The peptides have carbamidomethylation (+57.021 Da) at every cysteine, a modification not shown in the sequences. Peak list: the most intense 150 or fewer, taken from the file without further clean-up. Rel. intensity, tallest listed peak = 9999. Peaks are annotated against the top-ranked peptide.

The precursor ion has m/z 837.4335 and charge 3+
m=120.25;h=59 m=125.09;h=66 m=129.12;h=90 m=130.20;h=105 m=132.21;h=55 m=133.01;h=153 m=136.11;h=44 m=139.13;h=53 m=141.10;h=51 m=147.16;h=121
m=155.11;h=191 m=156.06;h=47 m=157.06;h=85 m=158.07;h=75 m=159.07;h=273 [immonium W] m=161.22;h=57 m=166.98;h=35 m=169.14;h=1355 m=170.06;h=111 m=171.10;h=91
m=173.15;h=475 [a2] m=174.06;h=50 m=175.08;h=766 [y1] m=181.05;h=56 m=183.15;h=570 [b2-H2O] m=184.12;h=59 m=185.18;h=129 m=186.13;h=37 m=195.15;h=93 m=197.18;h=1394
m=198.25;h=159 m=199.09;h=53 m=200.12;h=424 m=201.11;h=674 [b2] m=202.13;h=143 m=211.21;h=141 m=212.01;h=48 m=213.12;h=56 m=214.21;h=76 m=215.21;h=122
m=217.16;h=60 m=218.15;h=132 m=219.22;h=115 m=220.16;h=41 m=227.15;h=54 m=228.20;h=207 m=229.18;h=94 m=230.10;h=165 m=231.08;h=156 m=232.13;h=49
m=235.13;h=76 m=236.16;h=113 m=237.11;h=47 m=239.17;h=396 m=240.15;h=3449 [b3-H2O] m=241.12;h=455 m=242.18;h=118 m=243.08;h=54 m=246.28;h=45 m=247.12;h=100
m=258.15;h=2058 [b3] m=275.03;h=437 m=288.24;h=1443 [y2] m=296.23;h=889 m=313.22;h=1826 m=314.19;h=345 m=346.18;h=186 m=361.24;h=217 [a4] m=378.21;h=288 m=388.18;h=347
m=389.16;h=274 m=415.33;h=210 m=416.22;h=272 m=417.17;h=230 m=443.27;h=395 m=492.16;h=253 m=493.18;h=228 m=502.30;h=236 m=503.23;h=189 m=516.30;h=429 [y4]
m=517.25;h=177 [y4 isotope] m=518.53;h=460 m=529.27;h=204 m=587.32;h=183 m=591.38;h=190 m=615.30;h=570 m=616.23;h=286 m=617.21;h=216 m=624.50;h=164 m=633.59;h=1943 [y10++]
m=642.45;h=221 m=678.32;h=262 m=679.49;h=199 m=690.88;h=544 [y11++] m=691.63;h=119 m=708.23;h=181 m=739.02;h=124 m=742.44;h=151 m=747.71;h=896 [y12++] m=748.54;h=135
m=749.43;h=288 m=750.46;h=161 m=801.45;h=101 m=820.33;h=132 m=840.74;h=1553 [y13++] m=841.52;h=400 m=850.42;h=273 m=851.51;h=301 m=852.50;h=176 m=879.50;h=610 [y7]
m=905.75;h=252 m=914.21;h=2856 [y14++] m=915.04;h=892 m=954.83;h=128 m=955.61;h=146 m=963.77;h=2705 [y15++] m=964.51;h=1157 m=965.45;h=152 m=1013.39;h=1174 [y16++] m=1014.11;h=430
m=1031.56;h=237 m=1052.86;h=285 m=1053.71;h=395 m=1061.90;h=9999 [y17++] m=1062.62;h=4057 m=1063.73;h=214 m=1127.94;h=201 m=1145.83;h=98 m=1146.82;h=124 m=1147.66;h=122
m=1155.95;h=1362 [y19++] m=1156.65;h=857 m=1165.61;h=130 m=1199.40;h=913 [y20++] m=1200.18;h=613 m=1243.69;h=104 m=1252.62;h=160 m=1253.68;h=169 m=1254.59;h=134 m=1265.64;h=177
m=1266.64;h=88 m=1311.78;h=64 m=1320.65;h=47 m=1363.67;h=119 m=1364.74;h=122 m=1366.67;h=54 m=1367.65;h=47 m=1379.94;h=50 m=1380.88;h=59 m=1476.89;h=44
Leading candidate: LSGMPVVFWLDTERPHEVELR
ID confidence: very high
Intensity explained: 52%
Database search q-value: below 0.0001
Observed mass: 2509.279 Da
Residues the ladder does not order: T12-R14, P15-E17, V18-E19

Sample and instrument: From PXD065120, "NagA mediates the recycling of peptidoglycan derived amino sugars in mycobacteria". Origin (species): Mycolicibacterium smegmatis. Whole-cell proteomics of Mycobacterium smegmatis wild type and a nagA deletion mutant grown in 7H9 medium to mid-exponential phase. The study asks how loss of the GlcNAc-6-P deacetylase NagA changes cell wall related protein abundance. Sample details: material: whole cells; medium: Middlebrook 7H9; time: mid-exponential phase (OD600 0.8); genotype: wild type. The peptides come from proteins digested with trypsin. Acquired on Orbitrap Fusion. Fragments were measured at unit resolution, so match them within 0.5 m/z.